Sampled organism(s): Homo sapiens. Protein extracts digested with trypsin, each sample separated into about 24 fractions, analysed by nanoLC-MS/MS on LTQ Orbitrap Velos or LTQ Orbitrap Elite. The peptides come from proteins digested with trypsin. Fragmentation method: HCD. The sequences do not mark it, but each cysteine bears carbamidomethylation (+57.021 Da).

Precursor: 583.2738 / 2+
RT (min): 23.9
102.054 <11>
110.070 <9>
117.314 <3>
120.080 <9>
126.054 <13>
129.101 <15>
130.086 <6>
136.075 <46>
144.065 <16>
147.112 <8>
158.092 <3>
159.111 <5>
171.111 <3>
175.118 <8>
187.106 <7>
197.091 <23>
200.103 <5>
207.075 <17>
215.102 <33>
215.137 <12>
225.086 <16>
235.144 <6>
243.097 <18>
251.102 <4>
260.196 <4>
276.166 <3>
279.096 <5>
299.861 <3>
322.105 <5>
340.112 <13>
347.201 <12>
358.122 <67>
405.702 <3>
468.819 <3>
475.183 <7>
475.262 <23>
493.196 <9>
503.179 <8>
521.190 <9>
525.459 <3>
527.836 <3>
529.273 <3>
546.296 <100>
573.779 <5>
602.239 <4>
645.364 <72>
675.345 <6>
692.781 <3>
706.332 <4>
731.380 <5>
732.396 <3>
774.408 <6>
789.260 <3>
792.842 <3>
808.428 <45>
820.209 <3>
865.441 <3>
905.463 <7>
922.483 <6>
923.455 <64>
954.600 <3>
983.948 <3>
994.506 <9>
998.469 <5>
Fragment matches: 175.118 (y1 +R) | 276.166 (y2 +T) | 347.201 (y3 +A) | 475.262 (y4 +Q) | 546.296 (y5 +A) | 645.364 (y6 +V) | 808.428 (y7 +Y) | 923.455 (y8 +D) | 243.097 (b2 +(ac)-EA) | 358.122 (b3 +D) | 521.190 (b4 +Y) | 158.092 (y1-NH3) | 529.273 (y5-NH3) | 225.086 (b2-H2O) | 340.112 (b3-H2O) | 503.179 (b4-H2O) | 602.239 (b5-H2O) | 144.065 (a1) | 215.102 (a2) | 171.111 (internal-VA) | 200.103 (internal-AQ) | 251.102 (internal-DY-CO) | 279.096 (internal-DY) | 102.054 (imm. E) | 136.075 (imm. Y)
Suggested sequence: (ac)-EADYVAQATR [0.99]
Monoisotopic mass: 1164.5411 Da
Precursor mass error: -6.9 ppm
Matched intensity: 70%
Source protein: Heme-binding protein 1 (HEBP1, Q9NRV9)
Protein positions: 141-150
Neutral mass: 1164.533 Da
Order not fixed by the main ion series: E1-A2